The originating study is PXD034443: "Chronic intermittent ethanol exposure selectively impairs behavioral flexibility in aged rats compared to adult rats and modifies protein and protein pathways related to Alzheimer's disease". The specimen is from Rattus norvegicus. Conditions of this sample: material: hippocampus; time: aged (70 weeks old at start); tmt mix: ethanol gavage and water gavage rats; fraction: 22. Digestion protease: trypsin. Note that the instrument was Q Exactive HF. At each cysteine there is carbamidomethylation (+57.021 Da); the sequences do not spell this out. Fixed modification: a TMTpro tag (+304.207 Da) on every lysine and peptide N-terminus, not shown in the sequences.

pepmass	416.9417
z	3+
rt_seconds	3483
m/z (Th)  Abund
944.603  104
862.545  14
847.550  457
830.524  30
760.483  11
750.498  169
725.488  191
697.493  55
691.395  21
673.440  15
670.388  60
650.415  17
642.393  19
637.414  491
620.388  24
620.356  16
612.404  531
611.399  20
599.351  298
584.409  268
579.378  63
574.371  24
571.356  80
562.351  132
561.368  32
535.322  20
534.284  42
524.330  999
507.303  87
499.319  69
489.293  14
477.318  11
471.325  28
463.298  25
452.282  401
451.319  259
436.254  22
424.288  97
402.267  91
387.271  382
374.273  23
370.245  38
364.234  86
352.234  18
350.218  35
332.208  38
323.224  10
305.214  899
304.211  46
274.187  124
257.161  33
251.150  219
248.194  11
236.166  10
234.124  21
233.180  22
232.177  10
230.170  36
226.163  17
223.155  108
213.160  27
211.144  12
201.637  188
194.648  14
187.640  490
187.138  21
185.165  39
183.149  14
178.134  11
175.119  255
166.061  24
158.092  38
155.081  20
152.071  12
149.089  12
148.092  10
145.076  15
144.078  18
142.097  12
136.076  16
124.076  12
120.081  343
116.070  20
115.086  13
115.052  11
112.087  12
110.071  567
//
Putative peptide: PPLLHLVR
ID confidence: 0.99
Molecular formula: C53[13C]7H102N14[15N]2O12 | Theoretical neutral mass: 1247.8039 Da | Intensity explained: 67% | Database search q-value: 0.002 | Protein: Tyrosine-protein phosphatase non-receptor type 5 (Ptpn5, P35234) | Species: Rattus norvegicus | Precursor neutral mass: 1247.803 Da | Peptide ends: one end was not made by the enzyme | Stretches of unproven order: none
Peak labels:
mz,ion
175.119,y1+
274.187,y2+
387.271,y3+
524.330,y4+
637.414,y5+
750.498,y6+
847.550,y7+
402.267,b1+
499.319,b2+
612.404,b3+
725.488,b4+
862.545,b5+
158.092,y1-NH3+
257.161,y2-NH3+
370.245,y3-NH3+
507.303,y4-NH3+
620.388,y5-NH3+
830.524,y7-NH3+
374.273,a1+
471.325,a2+
584.409,a3+
697.493,a4+
183.149,PL-CO internal
185.165,LV-CO internal
211.144,PL internal
213.160,LV internal
223.155,LH-CO internal
251.150,LH internal
350.218,HLV internal
364.234,LLH internal
477.318,LLHL internal
574.371,PLLHL internal
673.440,PLLHLV internal
110.071,Imm-H
112.087,Imm-R-NH3
305.214,whole tag